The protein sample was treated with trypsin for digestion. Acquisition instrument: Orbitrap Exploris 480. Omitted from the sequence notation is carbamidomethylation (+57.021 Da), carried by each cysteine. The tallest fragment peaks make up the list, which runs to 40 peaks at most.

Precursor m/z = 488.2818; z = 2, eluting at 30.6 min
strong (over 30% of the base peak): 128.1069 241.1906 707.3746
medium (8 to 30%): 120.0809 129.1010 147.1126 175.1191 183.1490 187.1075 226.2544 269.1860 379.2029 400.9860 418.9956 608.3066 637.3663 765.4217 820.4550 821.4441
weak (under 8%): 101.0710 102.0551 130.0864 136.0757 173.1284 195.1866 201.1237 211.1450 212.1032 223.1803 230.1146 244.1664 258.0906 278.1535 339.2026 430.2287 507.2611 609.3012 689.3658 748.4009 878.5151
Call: [Acetyl]-LIVTQTMK
Match probability: 0.99
Modifications: acetylation on the N-terminus; Error: +2.0 ppm; Matched intensity: 63%; Protein match: Beta-lactoglobulin (LGB, P02754); Location: 17-24; Species: Bos taurus
Peaks accounted for: 101.0710 = imm Q; 128.1069 = a(1); 129.1010 = y(1)-H2O; 130.0864 = y(1)-NH3; 147.1126 = y(1); 173.1284 = internal-VT-CO; 201.1237 = internal-VT; 212.1032 = internal-TQ-H2O; 230.1146 = internal-TQ; 241.1906 = a(2); 269.1860 = b(2); 278.1535 = y(2); 379.2029 = y(3); 430.2287 = internal-VTQT; 507.2611 = y(4); 608.3066 = y(5); 689.3658 = y(6)-H2O; 707.3746 = y(6); 820.4550 = y(7)